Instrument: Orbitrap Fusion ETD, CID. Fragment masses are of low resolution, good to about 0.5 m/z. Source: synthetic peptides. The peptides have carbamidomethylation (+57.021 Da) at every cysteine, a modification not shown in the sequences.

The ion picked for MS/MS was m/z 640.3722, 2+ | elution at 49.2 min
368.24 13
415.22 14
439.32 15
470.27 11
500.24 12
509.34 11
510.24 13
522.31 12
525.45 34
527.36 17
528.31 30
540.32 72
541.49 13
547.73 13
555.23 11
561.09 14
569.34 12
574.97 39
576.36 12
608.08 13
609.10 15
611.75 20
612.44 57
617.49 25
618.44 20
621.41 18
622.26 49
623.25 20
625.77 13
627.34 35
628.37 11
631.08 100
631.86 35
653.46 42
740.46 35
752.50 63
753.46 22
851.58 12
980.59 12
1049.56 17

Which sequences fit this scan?
LGEDIVITAHVL
Reliability: 99%
Not ruled out: none

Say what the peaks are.
y3 (368.24), b4 (415.22), y4 (439.32), a5 (500.24), b5-H2O (510.24), y5-H2O (522.31), b10^2 (525.45), b5 (528.31), y5 (540.32), y5+i (541.49), b11^2 or y11-H2O^2 (574.97), b6 (627.34), b6+i (628.37), prec-H2O^2 (631.08), y6 (653.46), b7 (740.46), y7 (752.50), y7+i (753.46), y9 (980.59), b10 (1049.56)

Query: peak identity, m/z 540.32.
The signal at m/z 540.32 is annotated y5: the last 5 residues (TAHVL), charge 1+.

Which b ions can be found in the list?
b4, b5, b6, b7 and b10.